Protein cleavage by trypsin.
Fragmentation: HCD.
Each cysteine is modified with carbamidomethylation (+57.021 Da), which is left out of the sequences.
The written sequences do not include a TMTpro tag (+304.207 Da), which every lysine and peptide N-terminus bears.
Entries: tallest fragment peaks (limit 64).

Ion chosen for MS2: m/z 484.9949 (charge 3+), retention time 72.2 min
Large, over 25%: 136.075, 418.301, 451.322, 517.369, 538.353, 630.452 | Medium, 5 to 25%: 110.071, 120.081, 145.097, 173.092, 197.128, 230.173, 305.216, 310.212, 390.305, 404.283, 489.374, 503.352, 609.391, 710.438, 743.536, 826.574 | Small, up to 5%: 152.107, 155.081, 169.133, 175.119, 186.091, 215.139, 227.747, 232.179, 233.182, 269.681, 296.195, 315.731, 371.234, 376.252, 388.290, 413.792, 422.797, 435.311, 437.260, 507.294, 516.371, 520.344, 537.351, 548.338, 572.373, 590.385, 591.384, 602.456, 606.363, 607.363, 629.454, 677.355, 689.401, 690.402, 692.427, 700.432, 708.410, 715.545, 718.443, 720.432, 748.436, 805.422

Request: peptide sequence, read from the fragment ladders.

A neutral mass of 1451.963 Da follows from the precursor at m/z 484.9949 with charge 3+.

With water plus a proton (19.018) as the starting point, the y ladder from the C-terminus reads:
y1 451.322: +432.304 = K(+304.21)
y2 538.353: +87.031 = S
y3 609.391: +71.038 = A
y4 710.438: +101.047 = T
The gap from the last y ion to the whole peptide (MH+) is 742.53, which corresponds to a stretch of undetermined residues

b series read N-terminus first; origin at a proton (1.007):
b1 418.301: +417.294 = L/I with the terminal +304.21
b2 517.369: +99.068 = V
b3 630.452: +113.083 = L/I
b4 743.536: +113.084 = L/I

Peptide match LVLLTASK; calc. mass 1451.957 Da. The steps do not tell L from I, so the letters chosen there are not shown by the ladders.

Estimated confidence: firm, 99%
Identified fragments: 145.097 [internal TA-CO] | 155.081 [internal TA-H2O] | 173.092 [internal TA] | 197.128 [internal LT-H2O] | 215.139 [internal LT] | 269.681 [y2++] | 296.195 [y3-H2O++] | 305.216 [whole tag] | 390.305 [a1+] | 418.301 [b1+] | 451.322 [y1+] | 489.374 [a2+] | 517.369 [b2+] | 520.344 [y2-H2O+] | 538.353 [y2+] | 591.384 [y3-H2O+] | 602.456 [a3+] | 609.391 [y3+] | 630.452 [b3+] | 692.427 [y4-H2O+] | 710.438 [y4+] | 715.545 [a4+] | 743.536 [b4+] | 826.574 [b5-H2O+]